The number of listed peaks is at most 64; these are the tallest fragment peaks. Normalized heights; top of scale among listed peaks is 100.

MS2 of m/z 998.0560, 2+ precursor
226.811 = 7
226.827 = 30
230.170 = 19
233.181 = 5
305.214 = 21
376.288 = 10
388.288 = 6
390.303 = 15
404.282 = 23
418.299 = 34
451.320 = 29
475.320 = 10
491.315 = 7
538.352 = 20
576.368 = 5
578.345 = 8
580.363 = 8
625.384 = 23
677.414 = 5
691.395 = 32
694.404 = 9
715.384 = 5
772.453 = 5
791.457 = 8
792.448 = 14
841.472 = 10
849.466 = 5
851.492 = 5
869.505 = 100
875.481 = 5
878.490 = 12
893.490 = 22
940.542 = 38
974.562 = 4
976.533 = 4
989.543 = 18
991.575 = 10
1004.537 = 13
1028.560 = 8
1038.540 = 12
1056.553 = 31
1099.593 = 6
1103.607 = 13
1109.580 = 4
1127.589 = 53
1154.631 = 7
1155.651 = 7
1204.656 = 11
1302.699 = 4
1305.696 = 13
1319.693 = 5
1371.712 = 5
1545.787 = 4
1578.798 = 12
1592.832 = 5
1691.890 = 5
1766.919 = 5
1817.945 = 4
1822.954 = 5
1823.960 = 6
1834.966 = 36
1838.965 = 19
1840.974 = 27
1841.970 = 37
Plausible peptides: {"[+304.2071]-VSSVNSIYFNEK[+304.2071]": "99%"}
PTMs: a TMTpro tag on the N-terminus and a TMTpro tag on K12; Precursor error: +0.2 ppm; Matched intensity: 22%; Taxon: Bdellovibrio bacteriovorus; Order not shown by the fragments: none
Peak assignments: y1 (451.32), b1 (404.28), intact tag (305.21), parent-NH3++ (989.54), y5 (1004.54), b6 (878.49), y7 (1204.66), a1 (376.29), y4 (841.47), b7 (991.58), y3 (694.40), y2 (580.36), b3 (578.35), b5 (791.46), b8 (1154.63), b2 (491.32), b4 (677.41)

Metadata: Sample source (organism): Bdellovibrio bacteriovorus HD100. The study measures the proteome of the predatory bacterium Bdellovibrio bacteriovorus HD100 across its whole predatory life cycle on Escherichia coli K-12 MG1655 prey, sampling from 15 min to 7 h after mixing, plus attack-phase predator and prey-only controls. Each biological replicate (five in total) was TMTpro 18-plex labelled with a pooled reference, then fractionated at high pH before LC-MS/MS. The sample: strain: HD100 and K-12 MG1655; material: cell pellet; genotype: wild type; medium: Ca/HEPES buffer. The proteins underwent trypsin digestion. MS instrument: Orbitrap Fusion Lumos.